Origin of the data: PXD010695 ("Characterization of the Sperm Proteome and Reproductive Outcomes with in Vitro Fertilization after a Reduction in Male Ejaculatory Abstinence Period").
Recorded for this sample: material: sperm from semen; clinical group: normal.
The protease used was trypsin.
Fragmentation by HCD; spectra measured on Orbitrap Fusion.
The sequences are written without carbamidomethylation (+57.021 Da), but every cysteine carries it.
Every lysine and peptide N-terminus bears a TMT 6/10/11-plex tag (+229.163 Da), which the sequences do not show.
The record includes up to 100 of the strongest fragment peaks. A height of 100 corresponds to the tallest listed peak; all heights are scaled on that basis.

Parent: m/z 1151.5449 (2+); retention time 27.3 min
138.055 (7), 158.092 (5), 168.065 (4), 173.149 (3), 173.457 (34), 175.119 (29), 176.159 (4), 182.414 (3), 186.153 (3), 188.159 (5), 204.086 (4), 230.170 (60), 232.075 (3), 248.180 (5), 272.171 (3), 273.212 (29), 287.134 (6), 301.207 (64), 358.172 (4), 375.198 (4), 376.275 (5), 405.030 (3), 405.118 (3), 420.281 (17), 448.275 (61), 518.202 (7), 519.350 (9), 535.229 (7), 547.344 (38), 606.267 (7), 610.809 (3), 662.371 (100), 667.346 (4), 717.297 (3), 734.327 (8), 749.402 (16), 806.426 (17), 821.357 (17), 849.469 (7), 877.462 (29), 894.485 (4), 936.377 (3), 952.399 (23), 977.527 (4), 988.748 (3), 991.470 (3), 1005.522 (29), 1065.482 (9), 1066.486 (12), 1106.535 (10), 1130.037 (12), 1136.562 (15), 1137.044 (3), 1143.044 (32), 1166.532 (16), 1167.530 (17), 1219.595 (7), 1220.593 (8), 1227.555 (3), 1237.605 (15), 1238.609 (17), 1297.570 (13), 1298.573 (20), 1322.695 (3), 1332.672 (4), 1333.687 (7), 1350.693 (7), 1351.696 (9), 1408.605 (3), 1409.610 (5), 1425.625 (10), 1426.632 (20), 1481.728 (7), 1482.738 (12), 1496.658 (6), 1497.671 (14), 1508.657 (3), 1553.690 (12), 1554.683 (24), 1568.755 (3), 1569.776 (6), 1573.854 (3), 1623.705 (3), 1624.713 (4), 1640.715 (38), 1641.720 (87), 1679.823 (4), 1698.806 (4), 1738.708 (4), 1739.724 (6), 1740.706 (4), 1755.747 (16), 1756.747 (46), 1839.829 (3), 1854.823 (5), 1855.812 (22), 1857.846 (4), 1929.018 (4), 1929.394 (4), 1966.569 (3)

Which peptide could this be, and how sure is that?
AFVDSGAQMTIMSQACAER (99%)

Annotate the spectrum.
{"y1-NH3": 158.092, "y1": 175.119, "cleaved tag": 230.170, "int. AC": 232.075, "a1": 273.212, "y2-NH3": 287.134, "b1": 301.207, "y3-NH3": 358.172, "y3": 375.198, "a2": 420.281, "b2": 448.275, "y4-NH3": 518.202, "a3": 519.350, "y4": 535.229, "b3": 547.344, "y5": 606.267, "b4": 662.371, "y6-NH3": 717.297, "y6": 734.327, "b5": 749.402, "b6": 806.426, "y7": 821.357, "a7": 849.469, "b7": 877.462, "y8": 952.399, "a8": 977.527, "b8": 1005.522, "y9": 1065.482, "y9 13C": 1066.486, "b9": 1136.562, "y10": 1166.532, "y10 13C": 1167.530, "b10-H2O": 1219.595, "b10-NH3": 1220.593, "b10": 1237.605, "b10 13C": 1238.609, "y11": 1297.570, "a11": 1322.695, "b11-H2O": 1332.672, "b11": 1350.693, "b11 13C": 1351.696, "y12-NH3": 1408.605, "y12": 1425.625, "b12": 1481.728, "y13": 1496.658, "y14": 1553.690, "b13": 1568.755, "y15-NH3": 1623.705, "y15-NH3 13C": 1624.713, "y15": 1640.715, "y16-NH3": 1738.708, "y16-NH3 13C": 1739.724, "y16": 1755.747, "y17": 1854.823}